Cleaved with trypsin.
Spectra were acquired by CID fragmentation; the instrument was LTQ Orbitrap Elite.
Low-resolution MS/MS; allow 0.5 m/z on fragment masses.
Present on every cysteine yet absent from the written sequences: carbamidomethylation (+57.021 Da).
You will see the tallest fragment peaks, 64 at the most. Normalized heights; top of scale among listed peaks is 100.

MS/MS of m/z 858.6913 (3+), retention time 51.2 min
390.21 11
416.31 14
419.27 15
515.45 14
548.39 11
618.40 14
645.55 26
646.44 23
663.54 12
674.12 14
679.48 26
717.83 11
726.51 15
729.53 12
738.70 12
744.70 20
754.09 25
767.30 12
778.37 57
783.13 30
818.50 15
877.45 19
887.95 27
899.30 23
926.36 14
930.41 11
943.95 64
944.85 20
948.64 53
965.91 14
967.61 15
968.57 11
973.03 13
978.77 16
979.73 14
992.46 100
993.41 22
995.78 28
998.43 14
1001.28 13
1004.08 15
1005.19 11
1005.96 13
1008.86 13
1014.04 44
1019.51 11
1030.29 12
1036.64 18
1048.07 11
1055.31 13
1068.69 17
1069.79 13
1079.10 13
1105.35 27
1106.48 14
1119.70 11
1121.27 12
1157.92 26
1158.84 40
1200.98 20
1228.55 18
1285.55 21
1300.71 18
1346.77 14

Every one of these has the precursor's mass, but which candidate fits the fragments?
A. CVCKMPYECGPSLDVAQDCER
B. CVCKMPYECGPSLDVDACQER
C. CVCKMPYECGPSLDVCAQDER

(C)
b and y ions that find a matching peak: 19 for A, 19 for B and 21 for C.

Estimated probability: 99%
Fragment matches: y8 (992.46); y6 (778.37); y16^2 (948.64); y17^2 (1014.04); y11^2 (645.55); b5 (679.48); y13^2 (754.09); y8 M+1 (993.41); b10 (1285.55); y7 (877.45); b9 (1228.55); y3 (419.27); y14^2 (818.50); b12-H2O^2 (726.51); y12 (1346.77); y12^2 (674.12); y5 (618.40); b4 (548.39)